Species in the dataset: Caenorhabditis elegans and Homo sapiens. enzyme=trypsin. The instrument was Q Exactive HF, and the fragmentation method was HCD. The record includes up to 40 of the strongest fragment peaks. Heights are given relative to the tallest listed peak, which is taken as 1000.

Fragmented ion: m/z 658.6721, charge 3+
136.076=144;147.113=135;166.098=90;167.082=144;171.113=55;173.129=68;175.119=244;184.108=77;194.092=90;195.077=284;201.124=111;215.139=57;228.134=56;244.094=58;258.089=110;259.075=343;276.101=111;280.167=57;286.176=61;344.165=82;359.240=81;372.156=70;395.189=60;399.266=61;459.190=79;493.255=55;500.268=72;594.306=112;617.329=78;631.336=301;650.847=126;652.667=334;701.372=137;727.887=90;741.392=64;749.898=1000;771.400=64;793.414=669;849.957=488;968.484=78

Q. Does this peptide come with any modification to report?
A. Yes (oxidation on M2).

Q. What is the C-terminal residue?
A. R = arginine.

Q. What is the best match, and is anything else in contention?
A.
  QM(+15.99)ISPTLTTPRDEELAR (99%)

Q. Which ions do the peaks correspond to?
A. 175.119 y1 +R, 359.240 y3 +LA, 617.329 y5 +EE, 493.255 y8^2 +PRD, 594.306 y10^2 +TT, 650.847 y11^2 +L, 701.372 y12^2 +T, 749.898 y13^2 +P, 793.414 y14^2 +S, 849.957 y15^2 +I, 276.101 b2 +QM(+15.99), 968.484 y8-17, 741.392 y13-17^2, 258.089 b2-18, 259.075 b2-17, 372.156 b3-17, 459.190 b4-17, 652.667 precursor-18^3, 173.129 internal IS-28, 201.124 internal IS, 215.139 internal TL